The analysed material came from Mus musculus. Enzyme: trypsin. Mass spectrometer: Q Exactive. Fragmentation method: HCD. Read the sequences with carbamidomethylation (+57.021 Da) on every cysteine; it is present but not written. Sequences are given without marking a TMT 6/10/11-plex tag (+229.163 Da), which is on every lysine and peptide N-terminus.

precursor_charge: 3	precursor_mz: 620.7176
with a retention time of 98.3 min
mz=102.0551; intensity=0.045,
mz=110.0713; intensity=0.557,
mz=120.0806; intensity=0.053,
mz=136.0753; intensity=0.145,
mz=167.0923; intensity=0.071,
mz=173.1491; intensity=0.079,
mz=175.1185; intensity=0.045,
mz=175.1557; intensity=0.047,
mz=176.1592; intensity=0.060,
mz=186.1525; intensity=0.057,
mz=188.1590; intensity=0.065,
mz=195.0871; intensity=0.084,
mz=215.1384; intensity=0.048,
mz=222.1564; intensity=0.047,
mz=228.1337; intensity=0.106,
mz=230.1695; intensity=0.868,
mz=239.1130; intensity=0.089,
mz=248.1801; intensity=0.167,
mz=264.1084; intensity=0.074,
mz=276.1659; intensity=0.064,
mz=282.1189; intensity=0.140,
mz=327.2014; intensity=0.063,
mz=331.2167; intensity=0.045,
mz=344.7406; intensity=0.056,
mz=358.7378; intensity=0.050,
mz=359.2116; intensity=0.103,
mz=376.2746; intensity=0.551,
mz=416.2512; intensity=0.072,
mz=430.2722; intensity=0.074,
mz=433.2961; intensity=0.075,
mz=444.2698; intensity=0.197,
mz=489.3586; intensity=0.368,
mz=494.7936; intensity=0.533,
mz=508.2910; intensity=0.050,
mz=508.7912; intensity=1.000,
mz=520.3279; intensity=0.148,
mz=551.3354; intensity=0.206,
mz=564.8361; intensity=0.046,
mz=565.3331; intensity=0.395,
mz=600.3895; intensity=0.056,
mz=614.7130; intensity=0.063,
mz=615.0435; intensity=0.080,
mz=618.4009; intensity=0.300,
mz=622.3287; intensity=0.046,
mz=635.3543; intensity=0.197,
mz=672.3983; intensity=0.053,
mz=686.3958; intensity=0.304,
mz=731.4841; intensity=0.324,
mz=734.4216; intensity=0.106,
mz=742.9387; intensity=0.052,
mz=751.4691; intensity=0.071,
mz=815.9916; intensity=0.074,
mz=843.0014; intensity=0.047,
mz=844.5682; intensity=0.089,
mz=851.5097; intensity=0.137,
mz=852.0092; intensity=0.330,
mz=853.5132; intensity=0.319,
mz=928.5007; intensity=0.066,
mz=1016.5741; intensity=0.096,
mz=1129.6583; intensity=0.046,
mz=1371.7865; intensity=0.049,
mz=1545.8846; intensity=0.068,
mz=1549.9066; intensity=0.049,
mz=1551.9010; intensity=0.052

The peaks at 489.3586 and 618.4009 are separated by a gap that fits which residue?
The step is 129.0423; glutamate (E) has residue mass 129.0426 and matches it.

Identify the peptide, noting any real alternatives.
EKGNEILELK (0.99)

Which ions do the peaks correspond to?
- 102.0551: imm E
- 230.1695: tag ion
- 331.2167: a_1
- 358.7378: b_2++
- 359.2116: b_1
- 376.2746: y_1
- 444.2698: b_4++
- 489.3586: y_2
- 508.7912: b_5++
- 565.3331: b_6++
- 600.3895: y_3-H2O
- 614.7130: precursor-H2O+++
- 615.0435: precursor-NH3+++
- 618.4009: y_3
- 686.3958: b_8++
- 731.4841: y_4
- 734.4216: b_9-NH3++
- 742.9387: b_9++
- 751.4691: y_9++
- 844.5682: y_5
- 1016.5741: b_5
- 1129.6583: b_6
- 1371.7865: b_8

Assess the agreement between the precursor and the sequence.
The deviation from the calculated m/z of 620.7185 is -1.4 ppm.